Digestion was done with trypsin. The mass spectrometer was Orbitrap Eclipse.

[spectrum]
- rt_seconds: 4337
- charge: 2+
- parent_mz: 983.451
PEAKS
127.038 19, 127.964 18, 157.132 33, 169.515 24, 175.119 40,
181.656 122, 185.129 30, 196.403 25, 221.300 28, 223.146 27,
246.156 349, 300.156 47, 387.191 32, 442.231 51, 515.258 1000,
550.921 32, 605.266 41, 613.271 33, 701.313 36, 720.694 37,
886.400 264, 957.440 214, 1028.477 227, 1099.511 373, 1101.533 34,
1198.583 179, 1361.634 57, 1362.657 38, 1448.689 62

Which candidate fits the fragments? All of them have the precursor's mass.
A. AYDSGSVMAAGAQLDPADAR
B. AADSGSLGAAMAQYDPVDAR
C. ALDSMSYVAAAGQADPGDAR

Option C. Matched ions (b and y): 2 for A, 2 for B and 15 for C.

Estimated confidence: 0.99
What each peak is:
157.132,a2
175.119,y1
185.129,b2
246.156,y2
300.156,b3
387.191,b4
515.258,y5
605.266,b6
701.313,y7
886.400,y9
957.440,y10
1028.477,y11
1099.511,y12
1198.583,y13
1361.634,y14
1448.689,y15